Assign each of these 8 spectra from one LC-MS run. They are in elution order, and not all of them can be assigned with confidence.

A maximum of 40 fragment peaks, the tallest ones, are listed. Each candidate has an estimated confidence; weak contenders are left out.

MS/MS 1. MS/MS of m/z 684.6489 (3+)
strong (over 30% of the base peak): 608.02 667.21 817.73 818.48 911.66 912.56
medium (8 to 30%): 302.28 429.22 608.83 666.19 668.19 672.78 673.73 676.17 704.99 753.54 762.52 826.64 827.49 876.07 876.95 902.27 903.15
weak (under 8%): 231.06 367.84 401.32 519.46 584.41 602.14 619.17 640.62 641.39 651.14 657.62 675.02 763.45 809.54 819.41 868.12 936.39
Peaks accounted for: 619.17 -> y5, 367.84 -> y6++ +D, 936.39 -> y8 +SD, 519.46 -> y9++ +T, 640.62 -> y11++ +NK, 704.99 -> y12++ +E, 762.52 -> y13++ +N[Deamidated], 826.64 -> y14++ +Q, 876.07 -> y15++ +V, 584.41 -> y15+++, 911.66 -> y16++ +A, 608.02 -> y16+++, 231.06 -> b2 +TE, 302.28 -> b3 +A, 401.32 -> b4 +V, 753.54 -> y13-H2O++
Candidates:
- TEAVQN[Deamidated]ENKTSDDKSQEK (55%)
- TEAVQNEN[Deamidated]KTSDDKSQEK (35%)
These differ only in where the modification sits.
Precursor neutral mass: 2050.925 Da

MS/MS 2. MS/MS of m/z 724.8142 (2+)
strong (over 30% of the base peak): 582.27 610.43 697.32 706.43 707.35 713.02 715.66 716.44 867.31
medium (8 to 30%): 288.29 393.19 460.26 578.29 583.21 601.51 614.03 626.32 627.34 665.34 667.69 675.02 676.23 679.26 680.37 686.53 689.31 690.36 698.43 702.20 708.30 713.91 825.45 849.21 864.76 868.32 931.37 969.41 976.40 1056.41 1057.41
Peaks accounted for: 582.27 -> y5, 697.32 -> y6 +N[Deamidated], 825.45 -> y7 +K, 969.41 -> y9 +GS, 1056.41 -> y10 +S, 610.43 -> y11++ +Y, 667.69 -> y12++ +D, 393.19 -> b3 +NDY, 867.31 -> b8, 679.26 -> y6-H2O, 849.21 -> b8-H2O, 715.66 -> precursor-H2O++, 583.21 -> y5 M+1, 698.43 -> y6 M+1, 868.32 -> b8 M+1, 1057.41 -> y10 M+1
Candidates:
- NDYSGSKN[Deamidated]GYQSK (98%)
Modified residues: deamidation on N8 | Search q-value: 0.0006 | Precursor neutral mass: 1447.614 Da

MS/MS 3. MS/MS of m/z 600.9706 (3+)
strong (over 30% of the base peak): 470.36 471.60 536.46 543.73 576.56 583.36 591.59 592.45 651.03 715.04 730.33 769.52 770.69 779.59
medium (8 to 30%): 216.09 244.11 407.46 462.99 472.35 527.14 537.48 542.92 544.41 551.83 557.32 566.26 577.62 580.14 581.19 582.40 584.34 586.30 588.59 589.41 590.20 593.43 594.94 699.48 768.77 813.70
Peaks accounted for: 470.36 -> y4, 699.48 -> y6 +TK, 813.70 -> y7 +N, 407.46 -> y7++, 536.46 -> y9++ +EE, 651.03 -> y12++ +GGD, 779.59 -> y14++ +EK, 543.73 -> y15+++ +A, 244.11 -> b2 +[Carbamidomethyl]-DA, 730.33 -> b7, 551.83 -> b10++ +EEN, 542.92 -> b10-H2O++, 216.09 -> a2, 715.04 -> y13++ or b13++
Candidates:
- [Carbamidomethyl]-DAEKGGDEENTKPLLK (60%)
- D[Carbamidomethyl]AEKGGDEENTKPLLK (10%)
These differ only in where the modification sits.
Precursor neutral mass: 1799.890 Da

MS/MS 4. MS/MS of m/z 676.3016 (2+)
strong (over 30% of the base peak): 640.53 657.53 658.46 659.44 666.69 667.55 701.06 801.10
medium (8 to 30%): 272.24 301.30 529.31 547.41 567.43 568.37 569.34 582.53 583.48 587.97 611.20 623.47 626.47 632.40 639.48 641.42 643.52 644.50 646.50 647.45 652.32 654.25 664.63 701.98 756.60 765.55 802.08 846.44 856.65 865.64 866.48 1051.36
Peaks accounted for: none made
Candidates: no reliable match
Precursor neutral mass: 1350.589 Da

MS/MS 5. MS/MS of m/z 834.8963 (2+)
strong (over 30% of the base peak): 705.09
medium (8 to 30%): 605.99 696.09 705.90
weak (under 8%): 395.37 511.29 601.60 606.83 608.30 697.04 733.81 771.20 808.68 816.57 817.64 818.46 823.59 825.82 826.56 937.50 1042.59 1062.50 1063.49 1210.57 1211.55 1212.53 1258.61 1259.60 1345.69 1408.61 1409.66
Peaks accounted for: 395.37 -> y3 +YGR, 1210.57 -> y10, 605.99 -> y10++, 1408.61 -> y12 +PT, 705.09 -> y12++, 696.09 -> y12-H2O++, 1211.55 -> y10 M+1
Candidates:
- FIPTPC[Propionamide]NAEMVYGR (30%)
Precursor neutral mass: 1667.778 Da

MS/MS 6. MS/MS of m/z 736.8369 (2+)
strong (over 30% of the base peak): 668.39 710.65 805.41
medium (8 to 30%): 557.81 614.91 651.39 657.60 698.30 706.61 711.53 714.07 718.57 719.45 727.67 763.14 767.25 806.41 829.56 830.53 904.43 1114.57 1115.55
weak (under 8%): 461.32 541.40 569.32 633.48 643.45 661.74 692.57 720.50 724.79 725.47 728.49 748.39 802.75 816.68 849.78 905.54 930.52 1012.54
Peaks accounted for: 461.32 -> y4, 633.48 -> y6 +TA, 748.39 -> y7 +D, 805.41 -> y8 +G, 904.43 -> y9 +V, 1114.57 -> y11 +PI, 557.81 -> y11++, 614.91 -> y12++ +N, 569.32 -> b5, 668.39 -> b6 +V, 725.47 -> b7 +G, 1012.54 -> b10 +DTA, 651.39 -> b6-NH3, 541.40 -> a5, 727.67 -> precursor-H2O++, 806.41 -> y8 M+1, 905.54 -> y9 M+1, 1115.55 -> y11 M+1
Candidates:
- DENPIVGDTASFAH (99%)
Modified residues: none | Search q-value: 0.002 | Precursor neutral mass: 1471.659 Da

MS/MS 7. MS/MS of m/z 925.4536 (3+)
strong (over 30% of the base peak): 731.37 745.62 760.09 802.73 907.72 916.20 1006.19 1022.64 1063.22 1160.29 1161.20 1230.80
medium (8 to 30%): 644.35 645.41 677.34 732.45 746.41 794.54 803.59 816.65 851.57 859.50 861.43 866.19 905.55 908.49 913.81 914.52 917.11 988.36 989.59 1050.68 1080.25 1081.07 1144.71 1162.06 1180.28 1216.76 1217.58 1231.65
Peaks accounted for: 731.37 -> y12++, 760.09 -> y13++ +G, 816.65 -> y14++ +I, 866.19 -> y15++ +V, 1022.64 -> y18++ +GQQ, 1080.25 -> y19++ +D, 1160.29 -> y20++ +C[Carbamidomethyl], 1216.76 -> y21++ +I, 794.54 -> b15++
Candidates:
- VGANIC[Carbamidomethyl]DGQQVIGFQC[Carbamidomethyl]EGLRPDLAR with an M+1 precursor (85%)
Modified residues: carbamidomethylation on C6 and carbamidomethylation on C16 | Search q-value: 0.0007 | Precursor neutral mass: 2773.339 Da (M+1 peak)

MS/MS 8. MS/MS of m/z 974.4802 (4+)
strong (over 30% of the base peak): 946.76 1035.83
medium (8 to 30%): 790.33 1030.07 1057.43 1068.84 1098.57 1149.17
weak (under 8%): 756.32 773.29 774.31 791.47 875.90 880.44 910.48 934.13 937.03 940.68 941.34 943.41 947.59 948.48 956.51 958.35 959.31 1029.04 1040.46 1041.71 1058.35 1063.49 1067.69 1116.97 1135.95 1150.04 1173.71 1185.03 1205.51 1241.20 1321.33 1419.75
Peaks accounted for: 1041.71 -> y17++, 1098.57 -> y18++ +N, 1149.17 -> y19++ +T, 1205.51 -> y20++ +I, 1241.20 -> y21++ +A, 1321.33 -> y22++ +C[Carbamidomethyl], 946.76 -> y24+++ +PV, 1035.83 -> y27+++ +PAV, 1068.84 -> y28+++ +V, 790.33 -> b7, 958.35 -> b9 +PA, 1057.43 -> b10 +V, 773.29 -> b7-NH3, 941.34 -> b9-NH3, 1040.46 -> b10-NH3, 791.47 -> b7 M+1, 1058.35 -> b10 M+1
Candidates:
- NDLSNFVPAVPVC[Carbamidomethyl]AITNDAYQFAVYHPELDC[Carbamidomethyl]LLK with an M+1 precursor (85%)
Modified residues: carbamidomethylation on C13 and carbamidomethylation on C31 | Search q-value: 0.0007 | Precursor neutral mass: 3893.892 Da (M+1 peak)

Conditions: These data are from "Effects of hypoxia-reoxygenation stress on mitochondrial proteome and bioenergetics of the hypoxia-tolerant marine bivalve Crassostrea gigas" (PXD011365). Sampled organism(s): Magallana gigas. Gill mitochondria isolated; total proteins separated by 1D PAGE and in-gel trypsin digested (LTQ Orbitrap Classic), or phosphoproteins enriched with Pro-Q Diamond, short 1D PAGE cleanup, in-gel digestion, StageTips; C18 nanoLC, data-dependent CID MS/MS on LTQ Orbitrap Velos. The sample: material: gill mitochondria; extract: phosphoprotein-enriched mitochondrial proteins. Enzymatic digestion was performed using trypsin. Fragmentation mode: CID. Fragment masses are of low resolution, good to about 0.5 m/z.